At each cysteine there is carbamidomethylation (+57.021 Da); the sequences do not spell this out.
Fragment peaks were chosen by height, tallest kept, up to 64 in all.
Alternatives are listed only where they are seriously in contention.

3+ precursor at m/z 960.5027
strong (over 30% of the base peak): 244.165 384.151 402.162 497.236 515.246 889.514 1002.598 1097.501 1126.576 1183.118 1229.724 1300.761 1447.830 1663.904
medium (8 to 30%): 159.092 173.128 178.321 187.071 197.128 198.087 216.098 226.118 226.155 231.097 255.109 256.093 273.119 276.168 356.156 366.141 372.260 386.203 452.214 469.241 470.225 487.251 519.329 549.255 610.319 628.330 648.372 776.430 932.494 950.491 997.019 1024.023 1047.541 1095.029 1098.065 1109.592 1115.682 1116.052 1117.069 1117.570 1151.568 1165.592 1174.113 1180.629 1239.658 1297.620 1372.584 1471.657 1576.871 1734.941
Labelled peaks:
244.165 y2 +PK
372.260 y3 +K
519.329 y4 +F
648.372 y5 +E
776.430 y6 +Q
889.514 y7 +L
1002.598 y8 +L
1115.682 y9 +L
1229.724 y10 +N
1300.761 y11 +A
1447.830 y12 +F
1576.871 y13 +E
1663.904 y14 +S
1734.941 y15 +A
932.494 y16++ +E
997.019 y17++ +E
1047.541 y18++ +T
1098.065 y19++ +T
1126.576 y20++ +G
1183.118 y21++ +L
1239.658 y22++ +I
187.071 b2 +EG
402.162 b4 +SQ
515.246 b5 +I
628.330 b6 +L
226.155 y2-H2O
1117.570 y20-H2O++
1174.113 y21-H2O++
256.093 b3-H2O
384.151 b4-H2O
497.236 b5-H2O
610.319 b6-H2O
487.251 a5
198.087 internal SQ-H2O
216.098 internal SQ
231.097 internal TE
255.109 internal GSQ-H2O
273.119 internal GSQ
386.203 internal GSQI
Candidate sequences:
1. EGSQILGTTEEASEFANLLLQEFKPK (confidence 90%)
Molecular formula: C128H203N31O44
Monoisotopic mass: 2878.4600 Da
Precursor error: +9.1 ppm
Intensity explained: 70%
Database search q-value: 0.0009
Precursor neutral mass: 2878.486 Da
Residues whose order the peaks leave open: E1-G2, S3-Q4, P25-K26

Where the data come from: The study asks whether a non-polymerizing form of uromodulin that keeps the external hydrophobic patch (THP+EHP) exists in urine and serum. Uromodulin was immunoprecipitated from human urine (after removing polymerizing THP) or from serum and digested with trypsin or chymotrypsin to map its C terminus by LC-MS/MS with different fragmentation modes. Recorded for this sample: organism: Homo sapiens; method: Orbitrap Fusion Lumos, trypsin digest, EThcD. The peptides come from proteins digested with trypsin. The peptide ions were fragmented by HCD.